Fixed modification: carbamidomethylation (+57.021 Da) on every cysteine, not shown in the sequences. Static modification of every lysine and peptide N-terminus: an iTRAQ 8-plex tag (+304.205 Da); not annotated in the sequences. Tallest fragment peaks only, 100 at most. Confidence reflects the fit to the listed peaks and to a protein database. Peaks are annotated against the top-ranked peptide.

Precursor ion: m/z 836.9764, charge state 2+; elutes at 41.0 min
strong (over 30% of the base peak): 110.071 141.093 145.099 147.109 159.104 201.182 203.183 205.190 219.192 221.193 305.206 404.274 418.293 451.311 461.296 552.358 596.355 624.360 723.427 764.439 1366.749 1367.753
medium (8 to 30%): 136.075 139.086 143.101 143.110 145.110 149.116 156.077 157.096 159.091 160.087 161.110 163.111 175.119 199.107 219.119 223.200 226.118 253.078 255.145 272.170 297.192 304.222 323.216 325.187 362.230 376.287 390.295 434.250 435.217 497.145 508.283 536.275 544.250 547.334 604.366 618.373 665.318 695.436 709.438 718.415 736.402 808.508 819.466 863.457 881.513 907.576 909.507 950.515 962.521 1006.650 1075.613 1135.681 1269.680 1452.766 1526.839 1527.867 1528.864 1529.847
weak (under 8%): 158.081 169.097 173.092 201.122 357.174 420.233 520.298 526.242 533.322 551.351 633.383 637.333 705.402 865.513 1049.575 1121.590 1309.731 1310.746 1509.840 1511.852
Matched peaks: imm. Y (136.075), imm. W (159.091), a1+ (376.287), b1+ (404.274), y1+ (451.311), b2+ (461.296), y2+ (552.358), a3+ (596.355), b3+ (624.360), a4+ (695.436), b4+ (723.427), y4+ (764.439), a5+ (881.513), b5+ (909.507), y5+ (950.515), y6+ (1049.575), b7+ (1121.590), y8+ (1269.680)
Shortlist: {"VGYVWPDTK": "high"}
Calculated monoisotopic mass: 1671.9446 Da | Error: -3.8 ppm | Peptide ends: one end was not made by the enzyme | Order not shown by the fragments: P6-D7

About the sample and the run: The sample is from Penaeus vannamei. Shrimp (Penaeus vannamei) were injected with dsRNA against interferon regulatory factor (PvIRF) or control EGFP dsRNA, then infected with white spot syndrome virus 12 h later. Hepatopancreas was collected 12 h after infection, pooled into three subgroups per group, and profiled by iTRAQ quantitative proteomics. Recorded for this sample: material: hepatopancreas; treatment: white spot syndrome virus infection; time: 12 h post infection. Digestion protease: trypsin. Instrument: Q Exactive HF.